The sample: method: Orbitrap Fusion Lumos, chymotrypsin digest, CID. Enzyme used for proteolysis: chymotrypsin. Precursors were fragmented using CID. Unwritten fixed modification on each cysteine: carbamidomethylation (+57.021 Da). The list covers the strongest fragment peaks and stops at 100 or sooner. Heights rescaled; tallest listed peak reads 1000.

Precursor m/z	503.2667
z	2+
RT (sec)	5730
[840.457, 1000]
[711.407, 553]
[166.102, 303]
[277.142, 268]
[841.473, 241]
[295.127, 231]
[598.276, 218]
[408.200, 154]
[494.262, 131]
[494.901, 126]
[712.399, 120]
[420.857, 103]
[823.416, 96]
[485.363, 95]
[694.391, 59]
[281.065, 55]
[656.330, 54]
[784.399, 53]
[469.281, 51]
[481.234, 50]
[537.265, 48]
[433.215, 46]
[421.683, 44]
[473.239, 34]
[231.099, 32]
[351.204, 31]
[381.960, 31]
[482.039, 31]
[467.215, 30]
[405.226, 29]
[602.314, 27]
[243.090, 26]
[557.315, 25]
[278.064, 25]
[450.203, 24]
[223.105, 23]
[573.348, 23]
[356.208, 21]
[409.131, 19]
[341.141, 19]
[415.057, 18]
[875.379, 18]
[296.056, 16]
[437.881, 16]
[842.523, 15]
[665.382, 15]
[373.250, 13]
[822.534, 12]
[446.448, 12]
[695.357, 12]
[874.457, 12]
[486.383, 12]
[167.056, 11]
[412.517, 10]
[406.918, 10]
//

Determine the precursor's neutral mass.
Subtract 1.00728 from the m/z and multiply the result by 2: 1004.519 Da.

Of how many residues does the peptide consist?
Peptide length = 8 residues.

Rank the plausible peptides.
* LLNQEIEF, probable

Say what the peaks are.
295.13 = y(2); 408.20 = y(3); 469.28 = b(4); 494.26 = precursor-H2O++; 537.27 = y(4); 694.39 = b(6)-NH3; 711.41 = b(6); 712.40 = b(6) isotope; 823.42 = b(7)-NH3; 840.46 = b(7); 841.47 = b(7) isotope; 874.46 = y(7)-H2O

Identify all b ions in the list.
b4, b6 and b7.

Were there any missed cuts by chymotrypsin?
2 missed: after L1 and L2.